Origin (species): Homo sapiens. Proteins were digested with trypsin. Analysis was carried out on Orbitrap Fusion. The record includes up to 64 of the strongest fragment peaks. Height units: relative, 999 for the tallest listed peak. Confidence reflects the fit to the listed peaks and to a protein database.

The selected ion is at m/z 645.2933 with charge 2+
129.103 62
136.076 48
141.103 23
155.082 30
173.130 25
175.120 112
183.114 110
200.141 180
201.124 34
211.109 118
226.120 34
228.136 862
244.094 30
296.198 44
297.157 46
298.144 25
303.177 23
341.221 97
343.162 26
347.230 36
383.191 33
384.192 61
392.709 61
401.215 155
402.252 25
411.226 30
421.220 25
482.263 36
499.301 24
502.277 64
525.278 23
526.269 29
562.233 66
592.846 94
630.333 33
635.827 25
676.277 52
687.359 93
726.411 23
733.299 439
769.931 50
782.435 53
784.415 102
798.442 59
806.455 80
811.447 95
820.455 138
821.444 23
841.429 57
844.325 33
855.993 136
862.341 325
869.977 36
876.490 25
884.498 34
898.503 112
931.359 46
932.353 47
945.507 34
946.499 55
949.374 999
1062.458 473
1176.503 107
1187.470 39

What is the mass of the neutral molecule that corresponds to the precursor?
First m/z − 1.00728, then × 2: 1288.572 Da.

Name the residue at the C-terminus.
Arginine, i.e. R.

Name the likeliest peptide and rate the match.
{"INISEGNC(+58.01)PER": "confident, 99%"}

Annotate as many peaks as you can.
173.13 (int IS-CO) | 175.12 (y1+) | 183.11 (int IS-H2O) | 200.14 (a2+) | 201.12 (int IS) | 211.11 (b2-NH3+) | 228.14 (b2+) | 341.22 (b3+) | 384.19 (y3-NH3+) | 401.22 (y3+) | 411.23 (b4-NH3+) | 562.23 (y4+) | 676.28 (y5+) | 733.30 (y6+) | 844.33 (y7-H2O+) | 862.34 (y7+) | 931.36 (y8-H2O+) | 932.35 (y8-NH3+) | 949.37 (y8+) | 1062.46 (y9+) | 1176.50 (y10+)